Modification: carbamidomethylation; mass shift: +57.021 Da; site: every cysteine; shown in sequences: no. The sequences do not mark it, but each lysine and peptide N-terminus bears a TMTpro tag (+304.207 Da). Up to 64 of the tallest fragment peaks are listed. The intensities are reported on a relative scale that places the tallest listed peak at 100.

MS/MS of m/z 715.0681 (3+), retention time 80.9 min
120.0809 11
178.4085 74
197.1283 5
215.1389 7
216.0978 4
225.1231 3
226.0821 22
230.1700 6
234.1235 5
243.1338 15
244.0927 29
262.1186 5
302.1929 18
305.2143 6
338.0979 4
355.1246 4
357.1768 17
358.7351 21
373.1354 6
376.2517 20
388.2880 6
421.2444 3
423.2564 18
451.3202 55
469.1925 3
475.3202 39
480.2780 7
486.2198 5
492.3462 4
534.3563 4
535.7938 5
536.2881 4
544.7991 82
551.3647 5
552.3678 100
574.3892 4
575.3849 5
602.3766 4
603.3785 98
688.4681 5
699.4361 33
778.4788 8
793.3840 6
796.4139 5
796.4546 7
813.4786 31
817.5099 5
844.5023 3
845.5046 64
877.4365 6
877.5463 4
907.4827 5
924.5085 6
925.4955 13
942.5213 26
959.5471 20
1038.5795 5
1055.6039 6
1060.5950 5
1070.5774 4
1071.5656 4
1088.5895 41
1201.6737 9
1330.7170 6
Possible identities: {"AVQLENELENFTK": "high"}
Modified residues: only the fixed ones | Precursor mass error: +0.3 ppm | Matched intensity: 70% | Bond coverage: 11 of 12 | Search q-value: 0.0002 | Species: Homo sapiens | Observed mass: 2142.182 Da | Stretches of unproven order: L4-E5
Explained peaks:
552.37  y2
603.38  b3
845.50  b5
451.32  y1
1088.59  b7
475.32  b2
699.44  y3
813.48  y4
244.09  internal-EN
942.52  y5
226.08  internal-EN-H2O
376.25  b1
959.55  b6
357.18  internal-LEN
243.13  internal-LE
925.50  y5-NH3
120.08  imm. F
1201.67  b8
796.45  y4-NH3
215.14  internal-LE-CO
305.21  cleaved tag
1055.60  y6
924.51  y5-H2O
373.14  internal-ENE
1330.72  b9
234.12  internal-NF-CO
486.22  internal-LENE
1038.58  y6-NH3
1060.60  a7
575.38  a3
817.51  a5
262.12  internal-NF
355.12  internal-ENE-H2O
534.36  y2-H2O
216.10  internal-EN-CO
1071.57  b7-NH3
1070.58  b7-H2O
225.12  internal-LE-H2O

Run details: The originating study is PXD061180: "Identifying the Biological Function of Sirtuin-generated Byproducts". The sample was sourced from Homo sapiens. The sample: strain: HCT116; material: cell lysate; extract: soluble fraction after 48-58 °C heat gradient; multiplexed treatments: water control, O-acetyl-ADP-ribose, ADP-ribose, nicotinamide, NAD, AMP (1 mM each). The peptides result from digestion with trypsin. Instrument: Orbitrap Fusion Lumos (fragmentation by HCD).